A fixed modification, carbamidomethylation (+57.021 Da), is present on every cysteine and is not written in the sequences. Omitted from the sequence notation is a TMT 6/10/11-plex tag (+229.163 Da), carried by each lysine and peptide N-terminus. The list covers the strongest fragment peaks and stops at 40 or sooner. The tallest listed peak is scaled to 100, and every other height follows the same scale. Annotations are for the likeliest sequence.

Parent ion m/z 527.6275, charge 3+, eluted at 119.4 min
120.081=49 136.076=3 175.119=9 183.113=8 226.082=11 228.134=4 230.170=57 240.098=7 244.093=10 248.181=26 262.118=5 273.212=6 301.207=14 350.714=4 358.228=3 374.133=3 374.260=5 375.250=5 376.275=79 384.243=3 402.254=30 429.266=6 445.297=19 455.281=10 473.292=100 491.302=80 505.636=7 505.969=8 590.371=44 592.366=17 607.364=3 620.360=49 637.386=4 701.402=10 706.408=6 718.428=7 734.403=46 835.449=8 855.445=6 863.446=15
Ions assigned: 473.29 (b3) | 491.30 (y2) | 376.28 (y1) | 230.17 (intact tag) | 620.36 (b4) | 120.08 (imm(F)) | 734.40 (b5) | 590.37 (y3) | 402.25 (b2) | 445.30 (a3) | 592.37 (a4) | 863.45 (b6) | 301.21 (b1) | 226.08 (internal-NE-H2O) | 455.28 (b3-H2O) | 244.09 (internal-NE) | 701.40 (y4-NH3) | 835.45 (a6) | 718.43 (y4) | 706.41 (a5) | 273.21 (a1) | 374.26 (a2) | 262.12 (internal-FN) | 228.13 (internal-QV) | 350.71 (y4-H2O²⁺) | 384.24 (b2-H2O)
Possible identities:
1) ATAFNEQVDK: 99%
Formula: C64[13C]8H115N15[15N]2O22 | Monoisotopic mass: 1579.8612 Da | Mass error: -0.3 ppm | Intensity explained: 88% | Bond coverage: 9 of 9 | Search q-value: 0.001 | Protein match: Replication protein A 70 kDa DNA-binding subunit (RPA1, P27694) | Location: 235-244 | Residues the ladder does not order: none

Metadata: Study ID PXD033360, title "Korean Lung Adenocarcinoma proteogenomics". Species: Homo sapiens. Sample details: material: lung tissue; clinical group: never-smoker lung adenocarcinoma without EGFR or ALK alteration; extract: tryptic peptides, high-pH reversed-phase fraction, global proteome; fraction: 11. Digestion protease: trypsin. Instrument and fragmentation method: Q Exactive, HCD.